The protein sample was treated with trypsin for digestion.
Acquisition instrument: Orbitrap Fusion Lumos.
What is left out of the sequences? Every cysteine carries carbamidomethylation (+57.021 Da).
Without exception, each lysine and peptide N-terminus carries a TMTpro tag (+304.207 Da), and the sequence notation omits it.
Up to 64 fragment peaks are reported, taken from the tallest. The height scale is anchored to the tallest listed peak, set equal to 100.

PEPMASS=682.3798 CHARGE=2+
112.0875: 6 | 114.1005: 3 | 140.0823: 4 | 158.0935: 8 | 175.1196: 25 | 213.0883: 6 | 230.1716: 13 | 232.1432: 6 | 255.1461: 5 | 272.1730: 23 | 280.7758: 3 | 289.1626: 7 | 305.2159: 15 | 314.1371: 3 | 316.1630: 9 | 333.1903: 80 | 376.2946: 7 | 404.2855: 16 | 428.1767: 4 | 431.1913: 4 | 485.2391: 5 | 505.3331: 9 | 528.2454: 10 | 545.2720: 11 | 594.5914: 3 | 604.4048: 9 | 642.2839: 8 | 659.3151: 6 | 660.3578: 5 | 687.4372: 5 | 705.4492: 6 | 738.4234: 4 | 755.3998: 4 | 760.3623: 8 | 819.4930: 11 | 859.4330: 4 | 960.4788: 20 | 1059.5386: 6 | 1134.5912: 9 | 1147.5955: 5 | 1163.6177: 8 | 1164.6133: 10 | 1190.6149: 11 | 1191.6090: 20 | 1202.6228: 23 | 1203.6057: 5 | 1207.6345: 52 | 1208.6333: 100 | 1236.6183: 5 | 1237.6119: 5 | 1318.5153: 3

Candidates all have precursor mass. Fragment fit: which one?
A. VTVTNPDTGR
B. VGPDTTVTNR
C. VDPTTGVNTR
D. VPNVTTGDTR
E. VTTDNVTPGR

A: VTVTNPDTGR. Matching the b and y ions to the spectrum gives 13 for A, 4 for B, 3 for C, 3 for D and 6 for E.

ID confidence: confident, 99%
Peaks accounted for: {"175.1196": "y1", "232.1432": "y2", "333.1903": "y3", "545.2720": "y5", "659.3151": "y6", "760.3623": "y7", "859.4330": "y8", "960.4788": "y9", "404.2855": "b1", "505.3331": "b2", "604.4048": "b3", "705.4492": "b4", "819.4930": "b5", "158.0935": "y1-NH3", "316.1630": "y3-NH3", "431.1913": "y4-NH3", "528.2454": "y5-NH3", "642.2839": "y6-NH3", "687.4372": "b4-H2O", "376.2946": "a1", "213.0883": "internal PD", "314.1371": "internal PDT", "112.0875": "immonium R-NH3", "305.2159": "whole tag"}